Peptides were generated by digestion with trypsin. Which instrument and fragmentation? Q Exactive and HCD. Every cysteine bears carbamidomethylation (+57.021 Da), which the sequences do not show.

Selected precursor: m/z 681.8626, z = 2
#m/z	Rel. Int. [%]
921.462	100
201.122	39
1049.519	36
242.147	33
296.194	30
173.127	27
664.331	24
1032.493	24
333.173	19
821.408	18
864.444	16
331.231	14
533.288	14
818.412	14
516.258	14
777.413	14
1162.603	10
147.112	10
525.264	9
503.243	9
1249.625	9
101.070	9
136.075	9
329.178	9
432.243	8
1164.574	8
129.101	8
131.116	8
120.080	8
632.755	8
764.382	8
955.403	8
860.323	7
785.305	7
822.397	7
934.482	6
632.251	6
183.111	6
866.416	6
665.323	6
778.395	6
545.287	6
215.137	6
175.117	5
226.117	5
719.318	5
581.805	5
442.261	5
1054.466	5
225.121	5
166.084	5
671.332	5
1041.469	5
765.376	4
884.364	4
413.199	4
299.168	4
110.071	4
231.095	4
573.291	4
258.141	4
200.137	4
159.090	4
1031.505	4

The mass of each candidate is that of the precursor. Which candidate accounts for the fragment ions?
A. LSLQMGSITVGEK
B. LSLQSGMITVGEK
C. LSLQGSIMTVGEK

C.

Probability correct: 0.99
Labelled peaks:
- immonium Q, 101.070
- y1-18, 129.101
- y1, 147.112
- a2, 173.127
- b2-18, 183.111
- b2, 201.122
- int LQ, 242.147
- y2-18, 258.141
- b3-18, 296.194
- int LQG, 299.168
- int SLQ, 329.178
- y3, 333.173
- y4, 432.243
- b4, 442.261
- y5-17, 516.258
- y10^2, 525.264
- y5, 533.288
- y11-17^2, 573.291
- y11^2, 581.805
- y6, 664.331
- y7, 777.413
- y8, 864.444
- y9, 921.462
- y10-18, 1031.505
- y10-17, 1032.493
- y10, 1049.519
- y11, 1162.603
- y12, 1249.625